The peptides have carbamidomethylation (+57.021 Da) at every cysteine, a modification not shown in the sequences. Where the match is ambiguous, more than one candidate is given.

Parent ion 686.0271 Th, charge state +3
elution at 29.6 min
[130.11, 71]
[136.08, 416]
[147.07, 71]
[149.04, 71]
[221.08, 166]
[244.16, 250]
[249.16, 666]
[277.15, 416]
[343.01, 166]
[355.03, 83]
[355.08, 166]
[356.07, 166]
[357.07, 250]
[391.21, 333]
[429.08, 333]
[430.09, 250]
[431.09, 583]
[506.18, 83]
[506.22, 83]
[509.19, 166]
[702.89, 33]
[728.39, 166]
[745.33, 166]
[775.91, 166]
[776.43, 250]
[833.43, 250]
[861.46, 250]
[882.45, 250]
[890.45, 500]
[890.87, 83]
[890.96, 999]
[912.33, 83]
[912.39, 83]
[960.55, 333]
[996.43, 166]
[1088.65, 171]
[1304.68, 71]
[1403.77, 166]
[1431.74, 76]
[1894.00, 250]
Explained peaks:
244.16  y2 +PK
861.46  y7
960.55  y8 +V
1088.65  y9 +K
1304.68  y11 +SE
1403.77  y12 +V
775.91  y13++ +F
890.45  y15++ +ND
277.15  b2 +YL
506.22  b4 +ND
833.43  b14++
249.16  a2
136.08  imm(Y)
Candidate peptides:
#1 YLNDFVSEKVEVIEFPK: 0.99
Modifications: none | Theoretical neutral mass: 2055.0565 Da | Error: +1.5 ppm | Matched intensity: 40% | Backbone bonds with an ion: 9 of 16 | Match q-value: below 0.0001

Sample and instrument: Cells lysed, protein cleaned on 1D SDS-PAGE gel, trypsin digestion; nanoLC C18, 45 min gradient, TripleTOF 6600plus in SWATH mode, spectral library from gel slices. Conditions of this sample: organism: Schwanniomyces etchellsii; strain: CECT 11406; material: yeast cells. Proteins were subjected to digestion with trypsin. Analysis was carried out on TripleTOF 6600+.